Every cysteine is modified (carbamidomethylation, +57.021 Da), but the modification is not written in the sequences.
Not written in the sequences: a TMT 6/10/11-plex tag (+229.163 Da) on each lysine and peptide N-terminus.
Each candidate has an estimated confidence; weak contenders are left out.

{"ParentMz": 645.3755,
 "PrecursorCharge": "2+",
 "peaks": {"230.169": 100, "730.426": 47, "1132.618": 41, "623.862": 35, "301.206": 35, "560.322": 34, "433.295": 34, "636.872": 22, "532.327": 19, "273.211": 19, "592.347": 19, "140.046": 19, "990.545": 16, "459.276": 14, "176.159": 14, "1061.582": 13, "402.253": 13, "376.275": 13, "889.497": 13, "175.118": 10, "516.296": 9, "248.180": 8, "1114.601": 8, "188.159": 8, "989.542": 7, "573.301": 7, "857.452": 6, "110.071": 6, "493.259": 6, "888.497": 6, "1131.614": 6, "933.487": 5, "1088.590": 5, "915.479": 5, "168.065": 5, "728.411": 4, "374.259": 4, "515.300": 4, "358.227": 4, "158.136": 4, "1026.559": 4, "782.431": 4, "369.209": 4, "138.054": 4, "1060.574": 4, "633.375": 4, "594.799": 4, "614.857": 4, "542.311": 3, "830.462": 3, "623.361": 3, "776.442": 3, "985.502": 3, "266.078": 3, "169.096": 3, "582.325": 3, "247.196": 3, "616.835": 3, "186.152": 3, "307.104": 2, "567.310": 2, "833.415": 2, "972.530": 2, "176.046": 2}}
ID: ATGTPAEGK, 0.99
Modified residues: only the fixed ones
Formula: C50[13C]8H98N12[15N]2O18
Calculated mass: 1288.7393 Da
Mass error: -2.2 ppm
Cleavages seen: 8 of 8
Protein: Peptidase M24 domain-containing protein (NEMVEDRAFT_v1g171629, A7SKM1)
Protein positions: 381-389
Order not shown by the fragments: none
Fragment assignments:
230.169	whole tag
273.211	a_1
301.206	b_1
374.259	a_2
376.275	y_1
402.253	b_2
433.295	y_2
459.276	b_3
532.327	a_4
542.311	b_4-H2O
560.322	b_4
633.375	y_4
728.411	b_6
730.426	y_5
857.452	b_7
888.497	y_7
989.542	y_8

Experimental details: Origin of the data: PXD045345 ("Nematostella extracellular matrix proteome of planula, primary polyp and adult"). The sample was sourced from Nematostella vectensis. Experimental condition: material: decellularized mesoglea (extracellular matrix). Digestion of the proteins employed trypsin. Instrument for these spectra: Q Exactive.